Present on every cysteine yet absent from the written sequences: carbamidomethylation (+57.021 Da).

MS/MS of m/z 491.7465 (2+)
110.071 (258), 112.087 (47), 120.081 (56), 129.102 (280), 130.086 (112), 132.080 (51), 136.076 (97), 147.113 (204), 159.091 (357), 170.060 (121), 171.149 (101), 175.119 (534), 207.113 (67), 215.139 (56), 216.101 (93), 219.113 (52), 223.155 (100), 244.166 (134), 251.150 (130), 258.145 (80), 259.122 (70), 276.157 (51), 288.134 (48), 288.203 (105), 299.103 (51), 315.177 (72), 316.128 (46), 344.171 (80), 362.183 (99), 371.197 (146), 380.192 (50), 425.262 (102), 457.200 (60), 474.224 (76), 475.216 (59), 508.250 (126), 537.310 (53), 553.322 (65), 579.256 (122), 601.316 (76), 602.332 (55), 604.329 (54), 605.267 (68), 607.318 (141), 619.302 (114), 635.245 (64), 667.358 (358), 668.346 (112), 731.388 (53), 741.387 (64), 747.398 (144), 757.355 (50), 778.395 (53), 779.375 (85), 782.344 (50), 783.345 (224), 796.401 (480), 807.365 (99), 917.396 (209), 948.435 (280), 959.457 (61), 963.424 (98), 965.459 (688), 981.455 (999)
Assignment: WENQHLR
Reliability: near certain
Chemical formula: C43H63N15O12 | Theoretical neutral mass: 981.4781 Da | Precursor error: +0.4 ppm | Intensity explained: 28% | Source protein: Cytosol aminopeptidase (g.22067, A0A1B6F8M8) | Position in protein: 180-186 | Observed mass: 981.478 Da | Termini: one end was not made by the enzyme | Order not fixed by the main ion series: none
Matched peaks:
| m/z | ion |
|---|---|
| 110.071 | Imm-H |
| 112.087 | Imm-R-NH3 |
| 159.091 | Imm-W |
| 175.119 | y1 |
| 288.134 | a2 |
| 288.203 | y2 |
| 316.128 | b2 |
| 425.262 | y3 |
| 553.322 | y4 |
| 667.358 | y5 |
| 778.395 | y6-H2O |
| 779.375 | y6-NH3 |
| 796.401 | y6 |

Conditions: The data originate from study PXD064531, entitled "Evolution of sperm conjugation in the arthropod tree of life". Digestion was done with trypsin. The experiment used Orbitrap Fusion Lumos as its mass spectrometer.